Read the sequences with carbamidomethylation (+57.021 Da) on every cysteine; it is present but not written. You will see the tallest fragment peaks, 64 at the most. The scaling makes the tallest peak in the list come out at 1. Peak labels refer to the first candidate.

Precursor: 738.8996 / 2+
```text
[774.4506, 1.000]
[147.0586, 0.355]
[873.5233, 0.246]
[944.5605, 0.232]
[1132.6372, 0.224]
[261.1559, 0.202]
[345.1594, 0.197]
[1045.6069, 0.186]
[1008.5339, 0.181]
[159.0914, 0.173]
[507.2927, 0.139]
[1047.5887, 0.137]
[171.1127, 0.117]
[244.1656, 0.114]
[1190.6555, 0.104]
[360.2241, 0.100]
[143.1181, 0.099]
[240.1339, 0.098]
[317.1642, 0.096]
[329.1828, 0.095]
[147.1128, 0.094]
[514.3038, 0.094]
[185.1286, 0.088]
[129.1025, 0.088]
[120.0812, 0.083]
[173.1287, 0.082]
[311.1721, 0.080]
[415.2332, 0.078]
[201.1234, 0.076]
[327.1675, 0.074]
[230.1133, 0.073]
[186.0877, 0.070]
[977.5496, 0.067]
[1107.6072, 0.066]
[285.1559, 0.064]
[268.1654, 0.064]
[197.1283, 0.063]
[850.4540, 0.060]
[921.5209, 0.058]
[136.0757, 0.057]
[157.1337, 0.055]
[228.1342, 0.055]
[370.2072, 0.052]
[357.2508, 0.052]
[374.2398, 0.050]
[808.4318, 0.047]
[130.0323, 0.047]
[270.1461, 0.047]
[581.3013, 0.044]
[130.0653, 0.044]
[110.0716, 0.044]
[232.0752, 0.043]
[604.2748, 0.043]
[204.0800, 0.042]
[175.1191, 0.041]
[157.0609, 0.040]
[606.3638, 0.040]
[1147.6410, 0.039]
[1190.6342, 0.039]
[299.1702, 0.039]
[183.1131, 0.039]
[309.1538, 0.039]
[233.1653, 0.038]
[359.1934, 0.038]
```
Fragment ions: 147.1128 is y1+ +K, 261.1559 is y2+ +N, 374.2398 is y3+ +I, 1008.5339 is y9+, 1107.6072 is y10+ +V, 185.1286 is b2+ +LA, 370.2072 is b4+ +GQ, 129.1025 is y1-H2O+, 157.1337 is a2+, 120.0812 is imm F
Assignment: LAGQVSAFETVINK
Chance of being right: 90%
Runners-up: -
Mods: none | Elemental formula: C66H109N17O21 | Error: -9.3 ppm | Intensity explained: 14% | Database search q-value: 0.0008

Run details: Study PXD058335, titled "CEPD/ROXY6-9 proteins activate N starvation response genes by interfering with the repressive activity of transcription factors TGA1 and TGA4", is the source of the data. Sample organism: Arabidopsis thaliana. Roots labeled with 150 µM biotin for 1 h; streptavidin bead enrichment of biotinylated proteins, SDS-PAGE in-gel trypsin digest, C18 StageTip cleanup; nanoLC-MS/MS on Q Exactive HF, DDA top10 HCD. Experimental condition: strain: Col-0; material: root; treatment: biotin 150 µM, 1 h; extract: streptavidin pull-down of biotinylated proteins. For digestion, trypsin was used. Mass spectrometer: Q Exactive HF. These are deconvoluted peaks, so an ion of higher charge, the precursor included, can appear at its 1+ m/z.